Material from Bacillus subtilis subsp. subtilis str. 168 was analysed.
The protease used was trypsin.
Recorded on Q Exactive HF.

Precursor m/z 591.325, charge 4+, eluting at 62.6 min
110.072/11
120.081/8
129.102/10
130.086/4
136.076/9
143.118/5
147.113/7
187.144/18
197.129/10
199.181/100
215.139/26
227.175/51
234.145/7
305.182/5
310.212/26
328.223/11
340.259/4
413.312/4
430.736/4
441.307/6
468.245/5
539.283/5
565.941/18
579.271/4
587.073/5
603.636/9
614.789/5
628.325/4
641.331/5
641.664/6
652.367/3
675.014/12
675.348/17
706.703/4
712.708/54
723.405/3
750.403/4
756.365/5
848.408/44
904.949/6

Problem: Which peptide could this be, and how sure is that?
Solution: IILTLLPSHDNLGDHAIAYASK, 99%

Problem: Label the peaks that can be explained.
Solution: [(147.113, "y1"), (234.145, "y2"), (305.182, "y3"), (468.245, "y4"), (539.283, "y5"), (652.367, "y6"), (723.405, "y7"), (430.736, "y8^2"), (756.365, "y14^2"), (848.408, "y16^2"), (565.941, "y16^3"), (904.949, "y17^2"), (603.636, "y17^3"), (641.331, "y18^3"), (675.014, "y19^3"), (712.708, "y20^3"), (750.403, "y21^3"), (227.175, "b2"), (340.259, "b3"), (441.307, "b4"), (129.102, "y1-H2O"), (130.086, "y1-NH3"), (199.181, "a2"), (413.312, "a4"), (587.073, "prec-NH3^4"), (187.144, "internal LT-CO"), (197.129, "internal LT-H2O"), (215.139, "internal LT"), (310.212, "internal ILT-H2O"), (328.223, "internal ILT"), (110.072, "immonium H"), (136.076, "immonium Y"), (641.664, "y18^3 iso1"), (675.348, "y19^3 iso1")]

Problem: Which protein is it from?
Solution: Putative pyruvyl transferase EpsI (epsI, P71058), residues 42 to 63.